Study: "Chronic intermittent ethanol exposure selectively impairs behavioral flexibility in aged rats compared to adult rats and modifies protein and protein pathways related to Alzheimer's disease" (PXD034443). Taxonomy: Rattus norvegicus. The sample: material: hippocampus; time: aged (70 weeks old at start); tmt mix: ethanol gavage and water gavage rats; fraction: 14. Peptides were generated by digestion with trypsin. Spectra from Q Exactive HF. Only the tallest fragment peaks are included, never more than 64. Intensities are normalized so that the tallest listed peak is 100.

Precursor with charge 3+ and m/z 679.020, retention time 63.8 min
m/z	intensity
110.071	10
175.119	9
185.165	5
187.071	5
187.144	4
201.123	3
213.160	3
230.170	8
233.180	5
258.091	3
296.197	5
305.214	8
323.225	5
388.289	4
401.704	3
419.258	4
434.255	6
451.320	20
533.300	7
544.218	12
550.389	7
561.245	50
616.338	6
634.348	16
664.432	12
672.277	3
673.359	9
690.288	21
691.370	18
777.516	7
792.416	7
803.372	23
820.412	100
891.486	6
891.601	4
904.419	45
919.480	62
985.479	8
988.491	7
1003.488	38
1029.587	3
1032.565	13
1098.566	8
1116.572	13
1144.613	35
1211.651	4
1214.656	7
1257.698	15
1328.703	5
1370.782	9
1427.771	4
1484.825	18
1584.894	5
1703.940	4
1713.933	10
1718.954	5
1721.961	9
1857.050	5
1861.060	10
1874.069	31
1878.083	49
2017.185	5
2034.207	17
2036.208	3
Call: [TMTpro]-NNTGEVIVTLEPC[Carbamidomethyl]ER (confidence 99%)
Mods: a TMTpro tag on the N-terminus and carbamidomethylation on C13; Bonds covered: 12 of 14; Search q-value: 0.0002; Observed mass: 2034.038 Da
Explained peaks: 175.12 = y1; 185.17 = internal VI-CO; 187.07 = internal GE; 201.12 = internal VT; 213.16 = internal VI; 258.09 = internal PC[Carbamidomethyl]; 305.21 = whole tag; 419.26 = b1; 533.30 = b2; 544.22 = y4-NH3; 561.25 = y4; 616.34 = b3-H2O; 634.35 = b3; 672.28 = y5-H2O; 673.36 = b4-H2O; 690.29 = y5; 691.37 = b4; 792.42 = a5; 803.37 = y6; 820.41 = b5; 891.49 = a6; 904.42 = y7; 919.48 = b6; 985.48 = y8-H2O; 1003.49 = y8; 1032.57 = b7; 1098.57 = y9-H2O; 1116.57 = y9